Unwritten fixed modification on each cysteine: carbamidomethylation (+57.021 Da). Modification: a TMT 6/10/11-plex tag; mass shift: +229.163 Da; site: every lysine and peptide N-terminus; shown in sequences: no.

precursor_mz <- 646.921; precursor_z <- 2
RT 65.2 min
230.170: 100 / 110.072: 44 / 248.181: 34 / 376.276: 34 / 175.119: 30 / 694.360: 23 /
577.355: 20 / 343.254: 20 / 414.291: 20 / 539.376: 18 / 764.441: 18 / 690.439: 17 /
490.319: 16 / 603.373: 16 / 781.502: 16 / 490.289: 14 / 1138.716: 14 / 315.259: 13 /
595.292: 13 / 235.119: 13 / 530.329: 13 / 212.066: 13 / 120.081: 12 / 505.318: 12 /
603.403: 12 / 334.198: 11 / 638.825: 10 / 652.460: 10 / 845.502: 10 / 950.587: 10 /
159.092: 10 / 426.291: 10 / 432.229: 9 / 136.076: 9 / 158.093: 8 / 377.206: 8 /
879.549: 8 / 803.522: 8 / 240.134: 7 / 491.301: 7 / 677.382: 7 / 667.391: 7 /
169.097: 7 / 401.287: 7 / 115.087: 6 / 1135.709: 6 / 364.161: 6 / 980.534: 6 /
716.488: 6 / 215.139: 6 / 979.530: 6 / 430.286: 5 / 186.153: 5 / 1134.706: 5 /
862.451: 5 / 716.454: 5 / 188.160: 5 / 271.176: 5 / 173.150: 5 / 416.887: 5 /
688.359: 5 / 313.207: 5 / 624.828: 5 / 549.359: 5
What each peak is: y1 = 376.28, y2 = 490.32, y3 = 603.40, y4 = 716.49, y5 = 879.55, y6 = 950.59, b1 = 343.25, b2 = 414.29, b3 = 577.36, b4 = 690.44, b5 = 803.52, a1 = 315.26, a3 = 549.36, imm Y = 136.08, tag ion = 230.17
Top hit: LAYLINK, 0.99
PTMs: only the fixed ones
Elemental formula: C56[13C]8H107N11[15N]2O14
Theoretical neutral mass: 1291.8270 Da
Intensity explained: 36%
Cleavages seen: 6 of 6
Stretches of unproven order: none
Probable co-eluting peptide: M(+15.99)ILIEITNPHEIIR (3+), giving y1 = 175.12, y3 = 401.29, b2 = 490.29, y4 = 530.33, b3 = 603.37, y5 = 667.39, b4 = 716.45, y6 = 764.44, b5 = 845.50, y8 = 979.53

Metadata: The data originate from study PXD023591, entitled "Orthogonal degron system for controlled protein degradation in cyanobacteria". Organism of origin: Synechococcus elongatus PCC 7942 = FACHB-805. The study installs and optimizes an orthogonal degron system for inducible, controlled protein degradation in the cyanobacterium Synechococcus elongatus PCC 7942. Proteome-wide effects were assessed by TMT-labelled quantitative proteomics comparing uninduced cultures with cultures induced for 2 h and 4 h, three replicates each, all multiplexed in one run. The sample: strain: PCC 7942; method: TMT labelling, nanoLC-MS/MS Q Exactive HF-X, HCD DDA; mixed conditions: uninduced, 2 h induced, 4 h induced degron system (3 replicates each). The peptides result from digestion with trypsin.